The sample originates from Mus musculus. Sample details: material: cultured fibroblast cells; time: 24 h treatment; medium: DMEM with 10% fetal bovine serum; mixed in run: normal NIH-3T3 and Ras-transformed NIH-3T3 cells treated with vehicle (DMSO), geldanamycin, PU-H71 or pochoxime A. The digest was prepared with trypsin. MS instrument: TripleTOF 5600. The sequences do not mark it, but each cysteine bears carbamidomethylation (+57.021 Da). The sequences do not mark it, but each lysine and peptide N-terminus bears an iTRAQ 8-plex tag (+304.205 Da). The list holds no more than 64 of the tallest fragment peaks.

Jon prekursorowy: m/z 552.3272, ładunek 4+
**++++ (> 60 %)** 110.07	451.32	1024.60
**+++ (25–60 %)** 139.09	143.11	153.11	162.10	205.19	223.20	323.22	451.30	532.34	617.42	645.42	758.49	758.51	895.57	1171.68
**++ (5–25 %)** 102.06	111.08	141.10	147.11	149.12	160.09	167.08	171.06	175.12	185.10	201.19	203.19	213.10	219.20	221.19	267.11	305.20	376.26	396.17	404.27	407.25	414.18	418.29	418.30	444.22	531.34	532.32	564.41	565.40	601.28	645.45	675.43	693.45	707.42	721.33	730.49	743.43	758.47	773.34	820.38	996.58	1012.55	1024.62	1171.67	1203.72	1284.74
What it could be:
* LNLLHEFLQTEIK | 0.99
Monoisotopic mass: 2205.2983 Da | Intensity explained: 44% | Bonds covered: 11 of 12 | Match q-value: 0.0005 | Protein: DNA (cytosine-5)-methyltransferase 1 (Dnmt1, P13864) | Measured neutral mass: 2205.280 Da
Peak annotations:
mz,ion
451.32,y1 +K
564.41,y2 +I
693.45,y3 +E
418.30,b1 +L
532.34,b2 +N
645.42,b3 +L
758.51,b4 +L
895.57,b5 +H
1024.60,b6 +E
1171.68,b7 +F
1284.74,b8 +L
675.43,y3-H2O
617.42,a3
267.11,int. HE
396.17,int. HEF-H2O
414.18,int. HEF
110.07,imm(H)